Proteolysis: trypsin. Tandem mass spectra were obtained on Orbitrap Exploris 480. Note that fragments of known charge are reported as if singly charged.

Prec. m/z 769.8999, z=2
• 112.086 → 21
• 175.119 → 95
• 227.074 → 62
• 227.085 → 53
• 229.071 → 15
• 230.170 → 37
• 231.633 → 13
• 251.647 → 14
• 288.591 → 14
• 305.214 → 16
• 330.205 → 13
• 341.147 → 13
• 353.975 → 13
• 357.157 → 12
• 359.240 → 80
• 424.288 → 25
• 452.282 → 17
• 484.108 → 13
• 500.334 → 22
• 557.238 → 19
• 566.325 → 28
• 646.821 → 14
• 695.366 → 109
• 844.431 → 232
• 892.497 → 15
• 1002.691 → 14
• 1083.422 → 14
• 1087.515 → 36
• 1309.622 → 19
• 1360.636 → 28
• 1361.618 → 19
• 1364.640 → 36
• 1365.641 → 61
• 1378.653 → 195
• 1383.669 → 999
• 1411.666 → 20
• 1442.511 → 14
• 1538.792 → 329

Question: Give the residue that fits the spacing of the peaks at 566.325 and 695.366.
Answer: The residue matching the gap of 129.041 is glutamate (E), residue mass 129.043.

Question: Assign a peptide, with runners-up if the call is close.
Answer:
1. [+304.2071]-FNEPVC[+57.0215]EALR | 0.99

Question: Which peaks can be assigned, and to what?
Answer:
y1	175.119
y3	359.240
y7	844.431
y9	1087.515
b1	452.282
b2	566.325
b3	695.366
a1	424.288
precursor	1538.792
internal NEP	341.147
internal PVC[+57.0215]	357.157
internal PVC[+57.0215]EA	557.238
Imm-R-NH3	112.086
intact tag	305.214